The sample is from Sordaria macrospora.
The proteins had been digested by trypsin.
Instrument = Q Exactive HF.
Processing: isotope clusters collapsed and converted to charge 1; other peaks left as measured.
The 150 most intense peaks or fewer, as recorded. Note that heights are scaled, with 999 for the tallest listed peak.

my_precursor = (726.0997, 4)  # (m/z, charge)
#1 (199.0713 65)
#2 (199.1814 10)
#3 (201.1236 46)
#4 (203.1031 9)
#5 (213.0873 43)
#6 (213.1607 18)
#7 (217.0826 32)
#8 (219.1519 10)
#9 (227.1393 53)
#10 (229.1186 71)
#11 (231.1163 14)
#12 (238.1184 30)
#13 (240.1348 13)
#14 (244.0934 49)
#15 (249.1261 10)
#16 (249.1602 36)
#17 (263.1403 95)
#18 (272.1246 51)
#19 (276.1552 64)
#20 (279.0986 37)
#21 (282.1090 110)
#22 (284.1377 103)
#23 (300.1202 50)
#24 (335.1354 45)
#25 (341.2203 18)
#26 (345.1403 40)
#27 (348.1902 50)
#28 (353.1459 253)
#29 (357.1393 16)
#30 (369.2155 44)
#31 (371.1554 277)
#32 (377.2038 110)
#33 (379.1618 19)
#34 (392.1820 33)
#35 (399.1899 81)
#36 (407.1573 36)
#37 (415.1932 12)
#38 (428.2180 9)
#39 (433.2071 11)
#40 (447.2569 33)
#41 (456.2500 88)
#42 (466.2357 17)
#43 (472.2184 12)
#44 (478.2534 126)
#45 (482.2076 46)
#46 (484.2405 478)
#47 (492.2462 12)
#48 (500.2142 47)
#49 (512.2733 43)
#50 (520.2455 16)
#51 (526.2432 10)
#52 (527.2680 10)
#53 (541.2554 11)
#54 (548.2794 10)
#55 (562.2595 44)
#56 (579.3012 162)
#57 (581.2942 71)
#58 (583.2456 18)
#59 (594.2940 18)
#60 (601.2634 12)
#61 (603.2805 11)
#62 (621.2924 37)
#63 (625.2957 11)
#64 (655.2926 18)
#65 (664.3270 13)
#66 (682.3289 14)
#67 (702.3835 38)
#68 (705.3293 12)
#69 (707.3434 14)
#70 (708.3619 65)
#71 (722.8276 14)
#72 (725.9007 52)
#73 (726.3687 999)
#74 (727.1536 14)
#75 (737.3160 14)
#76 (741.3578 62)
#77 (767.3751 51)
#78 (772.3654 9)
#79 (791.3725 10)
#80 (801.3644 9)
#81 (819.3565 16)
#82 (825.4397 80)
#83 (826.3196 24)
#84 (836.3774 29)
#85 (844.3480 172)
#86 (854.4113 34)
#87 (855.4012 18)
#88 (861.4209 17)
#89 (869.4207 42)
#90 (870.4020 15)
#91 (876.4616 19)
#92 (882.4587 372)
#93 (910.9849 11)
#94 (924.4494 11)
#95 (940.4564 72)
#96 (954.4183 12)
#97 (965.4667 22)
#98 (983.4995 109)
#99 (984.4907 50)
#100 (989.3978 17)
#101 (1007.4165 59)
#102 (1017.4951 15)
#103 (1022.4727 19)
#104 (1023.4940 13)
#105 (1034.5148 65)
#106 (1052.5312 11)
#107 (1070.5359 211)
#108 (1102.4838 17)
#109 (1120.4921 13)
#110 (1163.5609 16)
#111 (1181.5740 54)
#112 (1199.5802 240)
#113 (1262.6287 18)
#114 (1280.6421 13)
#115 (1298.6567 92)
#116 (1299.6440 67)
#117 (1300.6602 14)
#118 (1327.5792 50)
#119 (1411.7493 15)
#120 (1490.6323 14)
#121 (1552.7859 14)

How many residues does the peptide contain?
A total of 27 residues.

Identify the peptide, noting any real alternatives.
- DPSAIPWSETGADYIVESTGVFTTTEK: 99%

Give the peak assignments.
b5 = 484.2405; y8 = 882.4587; b4 = 371.1554; b4-H2O = 353.1459; y11 = 1199.5802; y10 = 1070.5359; y5 = 579.3012; y4 = 478.2534; b3-H2O = 282.1090; y3 = 377.2038; y9 = 983.4995; int(PW) = 284.1377; y12 = 1298.6567; y7 = 825.4397; int(VE) = 229.1186; b6 = 581.2942; int(SE-H2O) = 199.0713; y6-H2O = 708.3619; y2 = 276.1552; y11-H2O = 1181.5740; b7 = 767.3751; a3 = 272.1246; int(VFT) = 348.1902; b3 = 300.1202; b13 = 1327.5792; int(GAD) = 244.0934; int(PWSE) = 500.2142; int(VE-CO) = 201.1236; int(PSAI) = 369.2155; b2 = 213.0873; int(TGAD) = 345.1403; int(DY) = 279.0986; int(GADY) = 407.1573; b8 = 854.4113; int(DYI) = 392.1820; int(SE) = 217.0826; int(IV) = 213.1607; b5-H2O = 466.2357; y13 = 1411.7493; y4-NH3²⁺ = 231.1163; b14 = 1490.6323; y12-H2O = 1280.6421; int(PWSET) = 601.2634; y10-H2O = 1052.5312; y10-NH3²⁺ = 527.2680; int(FT) = 249.1261; int(TT) = 203.1031

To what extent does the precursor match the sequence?
The theoretical m/z is 726.0974, which gives an error of +3.2 ppm.

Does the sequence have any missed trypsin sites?
Missed cleavages: none.

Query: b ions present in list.
b2, b3, b4, b5, b6, b7, b8, b13 and b14.

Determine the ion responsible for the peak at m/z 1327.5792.
m/z 1327.5792 represents b13, namely the first 13 residues (DPSAIPWSETGAD), charge 1+.